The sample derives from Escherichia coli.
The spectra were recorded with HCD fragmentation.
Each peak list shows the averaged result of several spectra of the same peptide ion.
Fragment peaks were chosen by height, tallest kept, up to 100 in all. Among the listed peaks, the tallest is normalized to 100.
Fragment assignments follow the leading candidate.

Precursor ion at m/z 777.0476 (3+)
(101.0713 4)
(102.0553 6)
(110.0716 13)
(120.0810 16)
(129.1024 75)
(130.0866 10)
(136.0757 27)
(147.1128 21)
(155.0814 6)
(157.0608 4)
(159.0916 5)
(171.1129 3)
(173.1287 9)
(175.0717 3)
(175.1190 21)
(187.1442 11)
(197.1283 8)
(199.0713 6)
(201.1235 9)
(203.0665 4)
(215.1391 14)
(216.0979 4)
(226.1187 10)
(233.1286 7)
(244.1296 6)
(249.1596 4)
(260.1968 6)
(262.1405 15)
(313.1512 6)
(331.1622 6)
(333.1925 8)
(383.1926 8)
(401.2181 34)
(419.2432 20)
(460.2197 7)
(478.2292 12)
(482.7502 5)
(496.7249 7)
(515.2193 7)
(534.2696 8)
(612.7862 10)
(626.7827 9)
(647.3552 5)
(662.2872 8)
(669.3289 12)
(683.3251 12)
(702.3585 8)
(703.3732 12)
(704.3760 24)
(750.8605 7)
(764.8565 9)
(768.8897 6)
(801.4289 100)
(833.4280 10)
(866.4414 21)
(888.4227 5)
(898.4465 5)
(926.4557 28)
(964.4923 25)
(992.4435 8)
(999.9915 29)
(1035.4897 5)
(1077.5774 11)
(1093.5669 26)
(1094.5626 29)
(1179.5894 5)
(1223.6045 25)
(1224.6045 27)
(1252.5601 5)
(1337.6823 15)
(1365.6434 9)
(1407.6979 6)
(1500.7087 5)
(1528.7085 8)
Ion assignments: 175.1190 y1; 419.2432 y3; 534.2696 y4; 647.3552 y5; 704.3760 y6; 801.4289 y7; 401.2181 y7++; 964.4923 y8; 482.7502 y8++; 1077.5774 y9; 1337.6823 y11; 833.4280 y14++; 926.4557 y16++; 999.9915 y17++; 203.0665 b2; 331.1622 b3; 478.2292 b4; 992.4435 b9; 496.7249 b9++; 1252.5601 b11; 626.7827 b11++; 1365.6434 b12; 683.3251 b12++; 1528.7085 b13; 764.8565 b13++; 1223.6045 y10-NH3; 313.1512 b3-H2O; 460.2197 b4-H2O; 175.0717 a2; 1500.7087 a13; 155.0814 int PG; 171.1129 int GL; 244.1296 int DK; 333.1925 int KFG; 383.1926 int PGLD; 102.0553 E immonium; 120.0810 F immonium; 136.0757 Y immonium; 1224.6045 y10-NH3 iso1
Peptide call: SDKFGEGRDPYLYPGLDIMR
Confidence: secure, 99%
Formula: C104H157N27O32S
Protein match: Probable protein adenylyltransferase Fic (fic, P20605)
Protein's organism: Escherichia coli